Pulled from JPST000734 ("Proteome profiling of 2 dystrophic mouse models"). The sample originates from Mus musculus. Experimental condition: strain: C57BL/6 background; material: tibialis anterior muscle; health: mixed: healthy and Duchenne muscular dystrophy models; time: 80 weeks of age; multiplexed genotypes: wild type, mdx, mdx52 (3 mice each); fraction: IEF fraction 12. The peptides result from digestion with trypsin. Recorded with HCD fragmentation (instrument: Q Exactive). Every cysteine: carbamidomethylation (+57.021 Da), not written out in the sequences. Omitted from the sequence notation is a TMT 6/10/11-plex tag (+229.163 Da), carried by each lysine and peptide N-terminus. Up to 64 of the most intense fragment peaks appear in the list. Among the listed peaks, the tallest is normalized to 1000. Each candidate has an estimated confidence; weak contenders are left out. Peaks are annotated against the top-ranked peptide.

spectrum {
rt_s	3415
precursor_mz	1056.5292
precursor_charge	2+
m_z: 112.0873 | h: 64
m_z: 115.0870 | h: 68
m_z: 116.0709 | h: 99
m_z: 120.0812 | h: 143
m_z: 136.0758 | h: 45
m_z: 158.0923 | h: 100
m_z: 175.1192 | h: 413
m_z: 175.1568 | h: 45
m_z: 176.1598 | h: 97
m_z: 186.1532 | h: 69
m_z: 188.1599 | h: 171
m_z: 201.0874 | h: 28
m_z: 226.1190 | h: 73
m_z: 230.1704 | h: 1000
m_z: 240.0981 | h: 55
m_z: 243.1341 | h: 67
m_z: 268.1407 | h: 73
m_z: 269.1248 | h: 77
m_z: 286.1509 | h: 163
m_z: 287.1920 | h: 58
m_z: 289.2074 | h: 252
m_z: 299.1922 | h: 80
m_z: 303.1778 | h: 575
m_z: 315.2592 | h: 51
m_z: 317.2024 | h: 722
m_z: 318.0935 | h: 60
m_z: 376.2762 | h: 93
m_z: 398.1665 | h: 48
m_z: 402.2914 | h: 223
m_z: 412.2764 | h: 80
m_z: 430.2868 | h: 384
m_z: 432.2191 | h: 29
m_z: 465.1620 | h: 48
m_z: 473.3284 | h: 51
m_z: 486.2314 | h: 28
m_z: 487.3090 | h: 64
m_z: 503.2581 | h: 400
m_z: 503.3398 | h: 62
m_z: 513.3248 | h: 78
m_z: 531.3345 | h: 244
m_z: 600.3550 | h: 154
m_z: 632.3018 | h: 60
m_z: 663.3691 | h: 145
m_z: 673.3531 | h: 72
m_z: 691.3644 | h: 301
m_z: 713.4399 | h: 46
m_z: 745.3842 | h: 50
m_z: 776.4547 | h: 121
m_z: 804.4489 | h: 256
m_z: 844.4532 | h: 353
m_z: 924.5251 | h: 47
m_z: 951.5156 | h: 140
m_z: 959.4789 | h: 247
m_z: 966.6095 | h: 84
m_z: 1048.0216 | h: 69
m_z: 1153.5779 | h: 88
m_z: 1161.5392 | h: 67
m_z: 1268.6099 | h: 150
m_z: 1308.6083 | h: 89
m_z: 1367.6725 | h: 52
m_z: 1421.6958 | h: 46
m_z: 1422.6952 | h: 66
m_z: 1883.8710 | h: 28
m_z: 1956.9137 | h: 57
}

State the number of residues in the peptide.
16 residues long.

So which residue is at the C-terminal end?
Arginine, i.e. R.

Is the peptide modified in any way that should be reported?
None to report.

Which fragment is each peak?
175.1192 y1 +R, 303.1778 y2 +Q, 432.2191 y3 +E, 503.2581 y4 +A, 632.3018 y5 +E, 745.3842 y6 +L, 844.4532 y7 +V, 959.4789 y8 +D, 1161.5392 y10 +SD, 1308.6083 y11 +F, 1421.6958 y12 +L, 317.2024 b1 +S, 430.2868 b2 +L, 531.3345 b3 +T, 691.3644 b4 +C, 804.4489 b5 +L, 951.5156 b6 +F, 1153.5779 b8 +SD, 1268.6099 b9 +D, 1367.6725 b10 +V, 158.0923 y1-17, 286.1509 y2-17, 486.2314 y4-17, 412.2764 b2-18, 513.3248 b3-18, 673.3531 b4-18, 289.2074 a1, 402.2914 a2, 503.3398 a3, 663.3691 a4, 776.4547 a5, 1048.0216 precursor-17(2+), 201.0874 int EA, 243.1341 int LE, 318.0935 int SDD, 465.1620 int FSDD, 112.0873 Imm-R-17, 120.0812 Imm-F, 230.1704 intact tag, 1422.6952 y12 13C

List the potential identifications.
- SLTCLFSDDVLEAEQR (firm, 99%)

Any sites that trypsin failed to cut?
The peptide contains none.

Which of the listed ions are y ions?
y1, y2, y3, y4, y5, y6, y7, y8, y10, y11 and y12.

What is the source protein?
Myomesin-3 (Myom3, A2ABU4), residues 289 to 304.